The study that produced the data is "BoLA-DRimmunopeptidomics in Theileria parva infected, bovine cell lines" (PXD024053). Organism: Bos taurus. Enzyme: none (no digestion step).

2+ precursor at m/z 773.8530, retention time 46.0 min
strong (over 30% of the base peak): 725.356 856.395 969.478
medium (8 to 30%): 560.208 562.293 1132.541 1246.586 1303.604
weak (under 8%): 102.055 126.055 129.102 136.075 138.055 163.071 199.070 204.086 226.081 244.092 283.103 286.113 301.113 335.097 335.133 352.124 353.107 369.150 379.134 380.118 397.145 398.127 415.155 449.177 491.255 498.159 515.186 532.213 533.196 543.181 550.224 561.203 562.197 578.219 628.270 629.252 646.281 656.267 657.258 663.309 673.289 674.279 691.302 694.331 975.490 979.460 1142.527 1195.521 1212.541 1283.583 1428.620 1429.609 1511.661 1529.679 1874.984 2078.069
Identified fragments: 163.071 -> y2 +SG, 491.255 -> y5 +RAT, 562.293 -> y6 +A, 725.356 -> y7 +Y, 856.395 -> y8 +M, 969.478 -> y9 +I, 1132.541 -> y10 +Y, 1246.586 -> y11 +N, 1303.604 -> y12 +G, 244.092 -> b2 +EN, 301.113 -> b3 +G, 415.155 -> b4 +N, 578.219 -> b5 +Y, 691.302 -> b6 +I, 1212.541 -> b10, 1283.583 -> b11 +A, 226.081 -> b2-H2O, 283.103 -> b3-H2O, 397.145 -> b4-H2O, 398.127 -> b4-NH3, 560.208 -> b5-H2O, 673.289 -> b6-H2O, 674.279 -> b6-NH3, 1195.521 -> b10-NH3, 102.055 -> a1, 550.224 -> a5, 663.309 -> a6, 286.113 -> int. NGN, 335.133 -> int. GNY, 449.177 -> int. NGNY, 136.075 -> Imm-Y
First choice: ENGNYIMYARATSG, probability 99%
Modified residues: none; Mass error: +2.1 ppm; Intensity explained: 80%; Neutral mass: 1545.691 Da